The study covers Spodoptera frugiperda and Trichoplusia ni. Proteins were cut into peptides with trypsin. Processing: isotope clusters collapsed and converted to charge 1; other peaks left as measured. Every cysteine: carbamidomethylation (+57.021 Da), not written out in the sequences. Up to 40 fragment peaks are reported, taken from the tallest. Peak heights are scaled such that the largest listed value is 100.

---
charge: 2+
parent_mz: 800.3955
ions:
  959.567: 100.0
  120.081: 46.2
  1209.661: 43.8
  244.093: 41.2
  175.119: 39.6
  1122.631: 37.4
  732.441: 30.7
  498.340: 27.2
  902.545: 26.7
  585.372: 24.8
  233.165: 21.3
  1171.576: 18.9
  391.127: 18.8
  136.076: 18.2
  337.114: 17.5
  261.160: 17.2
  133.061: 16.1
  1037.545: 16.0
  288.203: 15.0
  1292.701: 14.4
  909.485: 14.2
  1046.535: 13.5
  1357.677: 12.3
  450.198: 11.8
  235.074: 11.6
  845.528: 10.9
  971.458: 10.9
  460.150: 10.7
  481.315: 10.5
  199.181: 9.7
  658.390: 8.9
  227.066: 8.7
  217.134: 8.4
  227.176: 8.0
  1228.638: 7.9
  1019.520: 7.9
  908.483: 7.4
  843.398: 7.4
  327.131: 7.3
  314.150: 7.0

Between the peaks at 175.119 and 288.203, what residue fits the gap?
With a residue mass of 113.084, leucine or isoleucine (L/I) matches the gap of 113.084.

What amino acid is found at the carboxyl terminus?
Arginine, written R.

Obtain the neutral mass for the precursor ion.
1598.776 Da [(m/z − 1.00728) × 2].

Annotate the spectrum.
- y1, 175.119
- y2, 288.203
- y4, 498.340
- y5, 585.372
- y6, 732.441
- y7, 845.528
- y8, 902.545
- y9, 959.567
- y10, 1122.631
- y11, 1209.661
- b2, 244.093
- b3, 391.127
- y4-NH3, 481.315
- y12-CH4SO, 1292.701
- b2-NH3, 227.066
- b3-CH4SO, 327.131
- b4-H2O, 460.150
- int. LL-CO, 199.181
- int. LL, 227.176
- int. LF-CO, 233.165
- int. M[Oxidation]S, 235.074
- int. LF, 261.160
- immonium F, 120.081
- immonium Y, 136.076

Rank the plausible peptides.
{"DQM[Oxidation]SYGGLFSPLLR": "99%"}

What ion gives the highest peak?
mz=959.567; ion=y9; description=the last 9 residues (GGLFSPLLR), charge 1+

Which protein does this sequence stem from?
Integrator complex subunit 2 (LOC118272984, A0A9R0D9S4, Spodoptera frugiperda), residues 675 to 688 (other genes whose proteins hold it: 2).

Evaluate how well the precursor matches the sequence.
That is an error of +0.1 ppm, since the calculated m/z is 800.3954.

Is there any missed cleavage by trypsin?
It has none.